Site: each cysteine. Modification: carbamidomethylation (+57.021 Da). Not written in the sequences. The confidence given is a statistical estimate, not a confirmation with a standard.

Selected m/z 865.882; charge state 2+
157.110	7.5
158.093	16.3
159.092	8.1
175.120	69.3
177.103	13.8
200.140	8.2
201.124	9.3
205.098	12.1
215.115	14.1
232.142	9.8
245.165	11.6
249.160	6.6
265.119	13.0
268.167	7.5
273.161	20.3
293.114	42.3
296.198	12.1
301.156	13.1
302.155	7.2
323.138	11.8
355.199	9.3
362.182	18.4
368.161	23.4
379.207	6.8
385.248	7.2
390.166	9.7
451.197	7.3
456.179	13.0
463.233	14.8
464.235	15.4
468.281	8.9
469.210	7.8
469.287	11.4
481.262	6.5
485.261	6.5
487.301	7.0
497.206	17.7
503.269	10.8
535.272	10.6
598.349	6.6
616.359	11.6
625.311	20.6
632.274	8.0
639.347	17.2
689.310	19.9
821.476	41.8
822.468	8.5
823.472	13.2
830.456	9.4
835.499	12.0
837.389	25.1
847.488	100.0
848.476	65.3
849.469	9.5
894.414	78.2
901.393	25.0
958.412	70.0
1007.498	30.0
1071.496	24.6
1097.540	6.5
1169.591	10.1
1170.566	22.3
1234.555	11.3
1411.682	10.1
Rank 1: GFYEYIGPDGFM[Oxidation]YR
Confidence in the match: 99%
Other possibilities: -
Formula: C82H107N17O23S; Calculated mass: 1729.7446 Da; Matched intensity: 44%; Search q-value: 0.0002; Neutral mass: 1729.749 Da
Interpreted peaks: y8-CH4SO (894.41), y8 (958.41), y1 (175.12), y9-CH4SO (1007.50), y7-CH4SO (837.39), y7 (901.39), y9 (1071.50), b3 (368.16), y10-CH4SO (1170.57), y5-CH4SO (625.31), y5 (689.31), b4 (497.21), y1-NH3 (158.09), a2 (177.10), internal YEY (456.18), b2 (205.10), y10 (1234.56), a4 (469.21), internal IGP (268.17), y1-H2O (157.11), y7^2 (451.20)

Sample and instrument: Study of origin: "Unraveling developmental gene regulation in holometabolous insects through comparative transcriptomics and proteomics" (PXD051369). The sample analysed here came from Bombyx mori. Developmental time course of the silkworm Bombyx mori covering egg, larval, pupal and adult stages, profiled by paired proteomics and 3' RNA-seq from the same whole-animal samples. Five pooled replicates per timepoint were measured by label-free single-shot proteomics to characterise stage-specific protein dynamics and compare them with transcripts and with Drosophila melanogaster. Experimental condition: material: whole animal; time: pupa, day 3 post-pupation; stage: pupa. The digestion used trypsin. Setup: Orbitrap Exploris 480, HCD.